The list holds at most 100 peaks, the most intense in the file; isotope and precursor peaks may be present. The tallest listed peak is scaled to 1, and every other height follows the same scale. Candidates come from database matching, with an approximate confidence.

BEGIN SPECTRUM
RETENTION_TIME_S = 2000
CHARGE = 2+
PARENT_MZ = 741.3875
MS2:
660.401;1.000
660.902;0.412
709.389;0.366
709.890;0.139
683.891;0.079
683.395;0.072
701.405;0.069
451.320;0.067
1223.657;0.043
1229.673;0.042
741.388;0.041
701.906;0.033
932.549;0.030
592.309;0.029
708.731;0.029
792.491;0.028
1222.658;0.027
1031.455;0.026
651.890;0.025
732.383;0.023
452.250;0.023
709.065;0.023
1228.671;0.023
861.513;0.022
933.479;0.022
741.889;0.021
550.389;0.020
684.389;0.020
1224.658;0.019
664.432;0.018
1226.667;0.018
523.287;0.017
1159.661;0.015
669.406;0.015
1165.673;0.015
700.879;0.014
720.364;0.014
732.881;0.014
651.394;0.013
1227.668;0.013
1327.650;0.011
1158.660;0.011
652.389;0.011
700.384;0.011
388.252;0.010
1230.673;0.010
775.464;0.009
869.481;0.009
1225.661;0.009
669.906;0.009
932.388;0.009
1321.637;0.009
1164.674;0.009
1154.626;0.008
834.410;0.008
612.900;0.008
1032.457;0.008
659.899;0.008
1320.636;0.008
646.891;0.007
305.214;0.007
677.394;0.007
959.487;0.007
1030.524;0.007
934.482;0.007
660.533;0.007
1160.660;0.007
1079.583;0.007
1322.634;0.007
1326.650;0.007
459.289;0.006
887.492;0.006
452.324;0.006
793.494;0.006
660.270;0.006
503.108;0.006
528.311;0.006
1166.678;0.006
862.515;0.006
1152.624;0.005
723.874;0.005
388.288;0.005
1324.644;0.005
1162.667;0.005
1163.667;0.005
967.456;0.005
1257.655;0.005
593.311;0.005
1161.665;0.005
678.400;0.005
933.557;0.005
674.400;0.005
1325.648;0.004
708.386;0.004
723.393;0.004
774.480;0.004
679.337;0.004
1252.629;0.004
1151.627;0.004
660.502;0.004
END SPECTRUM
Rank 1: [TMTpro]-M[Oxidation]AS[Phospho]QNVK[TMTpro] [0.99]
Modifications: a TMTpro tag on the N-terminus, oxidation on M1, phosphorylation on S3 and a TMTpro tag on K7 | Calculated mass: 1480.7606 Da | Precursor mass error: -0.1 ppm | Backbone bonds with an ion: 6 of 6 | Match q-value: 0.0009 | Source protein: Uncharacterized protein (PF3D7_0411800, Q9U0H2) | Order not shown by the fragments: none
Fragment assignments:
305.21  tag ion
451.32  y(1)
452.25  b(1)
452.32  y(1) 13C
459.29  b(2)-CH4SO
523.29  b(2)
550.39  y(2)
592.31  b(3)-H3PO4
593.31  b(3)-H3PO4 13C
664.43  y(3)
709.39  prec-CH4SO++
709.89  prec-CH4SO++ 13C
720.36  b(4)-H3PO4
732.38  prec-H2O++
732.88  prec-H2O++ 13C
741.39  prec++
741.89  prec++ 13C
774.48  y(4)-H2O
775.46  y(4)-NH3
792.49  y(4)
793.49  y(4) 13C
834.41  b(5)-H3PO4
861.51  y(5)-H3PO4
862.52  y(5)-H3PO4 13C
932.39  b(5)
932.55  y(6)-H3PO4
933.48  b(6)-H3PO4
933.56  y(6)-H3PO4 13C
934.48  b(6)-H3PO4 13C
959.49  y(5)
967.46  b(6)-CH4SO
1030.52  y(6)
1031.46  b(6)
1032.46  b(6) 13C

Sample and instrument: Biological source: Plasmodium falciparum 3D7. Sample conditions: strain: 3D7; material: schizonts; treatment: compound 2 for 2 h then washout for 15 min; extract: phosphopeptides (SMOAC TiO2 and Fe-NTA), high pH reversed-phase fraction; tmt mix: PKG-GFP control, pkg T695A and pkg T695E lines (rapamycin treated), 3 biological x 2 technical replicates; fraction: 4. Protease used: trypsin. Note that the data were acquired on Orbitrap Eclipse with CID fragmentation.